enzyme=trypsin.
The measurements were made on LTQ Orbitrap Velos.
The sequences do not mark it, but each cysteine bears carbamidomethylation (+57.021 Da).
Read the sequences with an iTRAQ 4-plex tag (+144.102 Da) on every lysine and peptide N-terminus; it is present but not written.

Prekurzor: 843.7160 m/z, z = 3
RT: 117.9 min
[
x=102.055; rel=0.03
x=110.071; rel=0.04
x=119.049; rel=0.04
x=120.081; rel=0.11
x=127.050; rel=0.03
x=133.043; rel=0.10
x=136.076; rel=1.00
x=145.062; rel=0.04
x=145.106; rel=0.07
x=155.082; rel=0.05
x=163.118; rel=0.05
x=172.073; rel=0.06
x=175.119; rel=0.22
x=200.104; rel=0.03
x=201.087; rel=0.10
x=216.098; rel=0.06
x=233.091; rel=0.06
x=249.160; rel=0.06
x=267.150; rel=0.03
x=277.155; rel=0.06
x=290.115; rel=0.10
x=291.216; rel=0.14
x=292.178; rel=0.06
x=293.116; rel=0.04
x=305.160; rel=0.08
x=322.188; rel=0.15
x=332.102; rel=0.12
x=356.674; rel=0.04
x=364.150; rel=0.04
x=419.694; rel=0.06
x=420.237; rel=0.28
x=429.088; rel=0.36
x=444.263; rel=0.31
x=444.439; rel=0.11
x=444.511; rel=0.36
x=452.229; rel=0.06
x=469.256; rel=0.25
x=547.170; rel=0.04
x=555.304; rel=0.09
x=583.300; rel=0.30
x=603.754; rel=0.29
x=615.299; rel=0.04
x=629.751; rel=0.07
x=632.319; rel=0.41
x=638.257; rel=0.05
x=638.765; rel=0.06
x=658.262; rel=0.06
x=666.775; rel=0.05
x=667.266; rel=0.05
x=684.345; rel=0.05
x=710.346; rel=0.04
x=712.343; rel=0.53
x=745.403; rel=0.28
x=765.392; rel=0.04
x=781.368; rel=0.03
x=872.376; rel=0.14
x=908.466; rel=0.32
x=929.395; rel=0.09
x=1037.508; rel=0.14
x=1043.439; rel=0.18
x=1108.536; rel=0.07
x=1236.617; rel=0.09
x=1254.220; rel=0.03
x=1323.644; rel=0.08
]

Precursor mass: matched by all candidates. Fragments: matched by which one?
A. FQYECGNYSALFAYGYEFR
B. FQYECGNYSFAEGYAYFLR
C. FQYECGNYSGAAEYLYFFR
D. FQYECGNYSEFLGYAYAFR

C, peptide FQYECGNYSGAAEYLYFFR.

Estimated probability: 99%
Identified fragments: 175.119 (y1); 322.188 (y2); 469.256 (y3); 632.319 (y4); 745.403 (y5); 908.466 (y6); 1037.508 (y7); 1236.617 (y10); 1323.644 (y11); 292.178 (b1); 420.237 (b2); 583.300 (b3); 712.343 (b4); 872.376 (b5); 929.395 (b6); 1043.439 (b7); 305.160 (y2-NH3); 452.229 (y3-NH3); 615.299 (y4-NH3); 555.304 (a3); 684.345 (a4); 127.050 (int(SG-H2O)); 145.062 (int(SG)); 172.073 (int(GN)); 200.104 (int(GAA)); 201.087 (int(AE)); 216.098 (int(SGA)); 249.160 (int(YL-CO)); 277.155 (int(YL)); 293.116 (int(YE)); 332.102 (int(CGN)); 364.150 (int(AEY)); 102.055 (imm E); 120.081 (imm F); 133.043 (imm C(cam)); 136.076 (imm Y)